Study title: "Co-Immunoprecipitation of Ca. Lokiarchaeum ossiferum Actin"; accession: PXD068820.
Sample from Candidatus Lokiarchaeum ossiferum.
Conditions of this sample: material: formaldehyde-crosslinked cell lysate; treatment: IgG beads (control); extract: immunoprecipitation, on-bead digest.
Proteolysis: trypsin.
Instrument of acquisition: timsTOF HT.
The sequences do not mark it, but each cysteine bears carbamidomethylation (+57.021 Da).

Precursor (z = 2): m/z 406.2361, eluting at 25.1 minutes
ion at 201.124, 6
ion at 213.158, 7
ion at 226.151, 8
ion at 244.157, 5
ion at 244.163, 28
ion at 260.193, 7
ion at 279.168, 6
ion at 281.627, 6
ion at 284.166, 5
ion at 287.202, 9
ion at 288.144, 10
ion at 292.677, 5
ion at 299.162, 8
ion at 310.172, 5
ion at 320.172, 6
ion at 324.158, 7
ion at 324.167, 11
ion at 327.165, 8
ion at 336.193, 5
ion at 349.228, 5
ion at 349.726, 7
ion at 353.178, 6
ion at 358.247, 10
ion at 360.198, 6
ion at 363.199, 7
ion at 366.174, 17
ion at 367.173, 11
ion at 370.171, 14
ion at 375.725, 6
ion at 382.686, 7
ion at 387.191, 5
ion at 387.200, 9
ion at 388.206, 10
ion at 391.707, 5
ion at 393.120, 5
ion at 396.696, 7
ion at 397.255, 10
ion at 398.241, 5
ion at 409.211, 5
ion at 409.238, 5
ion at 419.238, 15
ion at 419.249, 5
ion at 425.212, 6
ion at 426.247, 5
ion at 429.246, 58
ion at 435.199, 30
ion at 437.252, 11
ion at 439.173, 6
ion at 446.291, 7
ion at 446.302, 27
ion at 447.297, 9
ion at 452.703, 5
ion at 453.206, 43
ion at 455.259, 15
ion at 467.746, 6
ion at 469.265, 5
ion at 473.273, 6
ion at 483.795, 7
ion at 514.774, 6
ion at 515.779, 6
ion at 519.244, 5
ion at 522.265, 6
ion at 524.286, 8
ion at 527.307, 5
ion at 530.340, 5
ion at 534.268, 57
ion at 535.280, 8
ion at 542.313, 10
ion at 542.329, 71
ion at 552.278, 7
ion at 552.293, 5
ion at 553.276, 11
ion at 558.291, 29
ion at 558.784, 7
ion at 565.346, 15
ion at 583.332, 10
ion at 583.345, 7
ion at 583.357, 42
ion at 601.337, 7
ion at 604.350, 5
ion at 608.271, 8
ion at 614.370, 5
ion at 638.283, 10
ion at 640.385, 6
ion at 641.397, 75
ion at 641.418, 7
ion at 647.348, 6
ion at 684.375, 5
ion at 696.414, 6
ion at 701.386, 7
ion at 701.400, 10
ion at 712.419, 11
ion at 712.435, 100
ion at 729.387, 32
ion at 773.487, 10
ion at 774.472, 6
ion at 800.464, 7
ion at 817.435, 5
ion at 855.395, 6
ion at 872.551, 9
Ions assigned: y(2) (260.193), y(4) (446.302), y(5) (583.357), b(3) (366.174), b(4) (453.206), b(5) (552.278), y(5)-18 (565.346), b(4)-18 (435.199), b(5)-18 (534.268), b(6)-18 (647.348), a(2) (201.124), a(4) (425.212), internal-HSV (324.167), internal-LHSV (437.252)
Candidate: DLHSVIK (prob. 0.90)
Modifications: none
Elemental formula: C36H62N10O11
Calculated monoisotopic mass: 810.4600 Da
Precursor mass error: -2.8 ppm
Intensity explained: 23%
Cleavages seen: 4 of 6
From protein: BAR domain-containing protein (NEF87_003839, A0ABY6HYC5)
Residues: 251-257
Organism: Candidatus Lokiarchaeum
Observed mass: 810.458 Da
Stretches of unproven order: D1-L2, I6-K7